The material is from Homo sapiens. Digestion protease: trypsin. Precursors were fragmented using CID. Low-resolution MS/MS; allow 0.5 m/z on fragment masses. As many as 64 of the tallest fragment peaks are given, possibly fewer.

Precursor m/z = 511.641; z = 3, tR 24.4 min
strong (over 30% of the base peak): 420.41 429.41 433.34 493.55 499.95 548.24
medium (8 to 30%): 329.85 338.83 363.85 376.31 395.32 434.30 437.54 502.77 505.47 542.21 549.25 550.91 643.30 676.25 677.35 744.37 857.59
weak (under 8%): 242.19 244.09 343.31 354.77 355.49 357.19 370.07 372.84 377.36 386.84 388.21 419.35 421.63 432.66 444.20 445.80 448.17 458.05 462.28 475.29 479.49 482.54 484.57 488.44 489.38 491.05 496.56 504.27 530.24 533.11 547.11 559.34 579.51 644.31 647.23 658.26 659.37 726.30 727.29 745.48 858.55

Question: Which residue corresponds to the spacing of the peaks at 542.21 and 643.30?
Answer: Observed 101.09, residue mass 101.05, matched to threonine (T).

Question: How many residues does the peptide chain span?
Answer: The peptide is 10 residues long.

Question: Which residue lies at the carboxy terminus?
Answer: The residue is lysine (K).

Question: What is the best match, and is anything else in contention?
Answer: [+229.1629]-VNVTTLQDGK[+229.1629]
Chance of being right: 99%

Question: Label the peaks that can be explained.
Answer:
376.31: y1
433.34: y2
548.24: y3
676.25: y4
338.83: y4^2
395.32: y5^2
445.80: y6^2
542.21: b3
643.30: b4
744.37: b5
857.59: b6
429.41: b6^2
493.55: b7^2
550.91: b8^2
530.24: y3-H2O
658.26: y4-H2O
363.85: b5-H2O^2
420.41: b6-H2O^2
377.36: y1+i
434.30: y2+i
549.25: y3+i
644.31: b4+i
677.35: y4+i
745.48: b5+i
858.55: b6+i

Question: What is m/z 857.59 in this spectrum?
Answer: The ion b6 accounts for m/z 857.59: the first 6 residues (VNVTTL), charge 1+.